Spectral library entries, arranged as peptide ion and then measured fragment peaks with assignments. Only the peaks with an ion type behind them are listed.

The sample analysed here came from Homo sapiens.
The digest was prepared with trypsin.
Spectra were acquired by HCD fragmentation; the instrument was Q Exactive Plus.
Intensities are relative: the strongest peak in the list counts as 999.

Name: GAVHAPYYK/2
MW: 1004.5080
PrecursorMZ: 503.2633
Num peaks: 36
101.071 156 a2
101.108 40 imm. K
110.072 920 imm. H
129.066 91 b2
129.102 999 y1-H2O
130.086 499 y1-NH3
136.076 935 imm. Y
141.102 51 internal AP-CO
147.113 636 y1
169.097 78 internal AP
181.109 89 internal HA-CO
209.103 355 internal HA
209.139 61 internal VH-CO
228.134 37 b3
233.129 94 internal PY-CO
237.135 107 internal VH
261.123 159 internal PY
292.167 66 y2-H2O
308.172 98 internal AVH
310.176 431 y2
332.160 93 internal APY
337.198 180 a4
365.193 250 b4
389.698 400 y6^2
408.236 157 a5
424.187 98 internal PYY
436.231 474 b5
439.228 42 y7^2
473.239 96 y3
495.221 59 internal APYY
552.278 49 y4-H2O
570.292 634 y4
641.329 359 y5
668.356 57 a7
696.347 199 b7
778.390 182 y6
Chance of being right: 0.99

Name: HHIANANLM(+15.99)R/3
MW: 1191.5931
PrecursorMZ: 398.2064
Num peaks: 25
110.072 512 imm. H
112.087 80 imm. R-NH3
158.093 117 y1-NH3
175.119 350 y1
194.608 53 b3^2
230.128 95 b4^2
247.130 72 a2
258.156 196 y2-CH4SO
275.125 999 b2
287.149 185 b5^2
322.154 164 y2
322.667 60 b6^2
370.199 520 b3-H2O
371.241 311 y3-CH4SO
388.210 348 b3
435.239 198 y3
436.234 99 b8^2
459.248 190 b4
485.283 353 y4-CH4SO
532.253 62 y4-NH3
549.281 175 y4
573.290 244 b5
620.316 64 y5
644.327 82 b6
670.365 140 y6-CH4SO
Chance of being right: 0.99

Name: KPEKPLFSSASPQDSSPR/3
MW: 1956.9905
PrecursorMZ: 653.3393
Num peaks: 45
101.071 67 imm. Q
120.081 601 imm. F
131.082 44 internal SA-CO
157.097 78 internal SP-CO
159.077 59 internal SA
175.072 34 internal SS
175.119 144 y1
183.150 117 internal PL-CO
185.092 52 internal SP
207.114 38 internal FS-CO
211.144 90 internal PL
226.119 113 internal PQ
226.155 72 b2
227.102 58 internal PE
235.107 35 internal FS
240.135 92 internal EK-H2O
255.146 61 y2-NH3
258.145 45 internal EK
272.172 113 y2
337.189 38 b3-H2O
341.146 68 internal PQD
355.198 82 b3
359.206 56 y3
385.179 126 y7-NH3^2
393.690 463 y7^2
437.206 78 y8^2
446.236 368 y4
455.262 49 b8-H2O^2
483.293 59 b4
561.263 300 y5
577.809 40 b11-H2O^2
672.296 91 y6-NH3
689.320 225 y6
712.404 38 internal PEKPLF
769.342 33 y7-NH3
786.374 999 y7
840.498 54 b7
873.407 363 y8
927.526 43 b8
944.446 157 y9
1031.479 128 y10
1085.596 41 b10
1118.519 111 y11
1154.620 36 b11-H2O
1172.621 68 b11
Chance of being right: 0.99

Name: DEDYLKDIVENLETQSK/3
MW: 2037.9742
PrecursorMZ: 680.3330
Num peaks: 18
102.055 729 imm. E
129.102 849 y1-H2O
130.087 250 y1-NH3
136.076 317 imm. Y
147.113 420 y1
173.092 369 y3-NH3^2
217.082 999 a2
234.145 282 y2
245.077 501 b2
279.099 207 internal DY
345.180 241 y3-NH3
360.105 435 b3
463.252 512 y4
592.293 733 y5
705.377 277 y6
879.370 694 b7
931.433 310 y8-NH3
992.452 563 b8
Chance of being right: 0.99

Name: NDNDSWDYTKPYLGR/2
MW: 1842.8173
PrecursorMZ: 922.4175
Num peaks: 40
112.087 33 imm. R-NH3
136.076 67 imm. Y
159.092 79 imm. W
175.119 146 y1
202.082 54 a2
213.050 24 b2-NH3
230.077 209 b2
232.140 173 y2
261.124 27 internal PY
299.100 31 internal NDS-H2O
302.113 26 internal WD
317.109 36 internal NDS
327.093 38 b3-NH3
344.119 43 b3
345.225 74 y3
374.209 25 internal PYL
389.144 37 internal DSW
432.134 30 internal DNDS
442.119 83 b4-NH3
459.146 88 b4
508.286 54 y4
528.167 39 b5-H2O
529.157 67 b5-NH3
546.180 49 b5
588.313 44 y5-NH3
605.341 999 y5
693.352 87 y11^2
733.437 214 y6
807.874 68 y13^2
829.273 31 b7-H2O
834.486 216 y7
847.283 29 b7
913.906 49 prec-NH3^2
997.543 306 y8
1094.573 24 y9-H2O
1112.572 325 y9
1280.645 25 y10-H2O
1298.653 135 y10
1385.695 100 y11
1500.693 56 y12
Chance of being right: 0.99

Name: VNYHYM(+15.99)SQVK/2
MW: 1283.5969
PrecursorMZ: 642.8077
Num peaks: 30
101.071 121 imm. Q
110.072 772 imm. H
129.102 999 y1-H2O
130.086 356 y1-NH3
136.076 391 imm. Y
147.113 485 y1
186.124 84 a2
197.093 155 b2-NH3
214.119 504 b2
246.181 241 y2
377.179 98 b3
422.717 208 y7-CH4SO^2
454.718 224 y7^2
461.270 154 y4
514.240 149 b4
536.245 132 y8^2
544.308 160 y5-CH4SO
561.274 128 y9-CH4SO^2
593.277 87 y9^2
608.311 98 y5
610.802 153 prec-CH4SO^2
611.301 229 prec-CH4SO^2 13C
649.310 127 a5
677.298 92 b5
707.369 437 y6-CH4SO
771.364 284 y6
844.425 184 y7-CH4SO
908.422 173 y7
1007.493 157 y8-CH4SO
1071.484 126 y8
Chance of being right: 0.99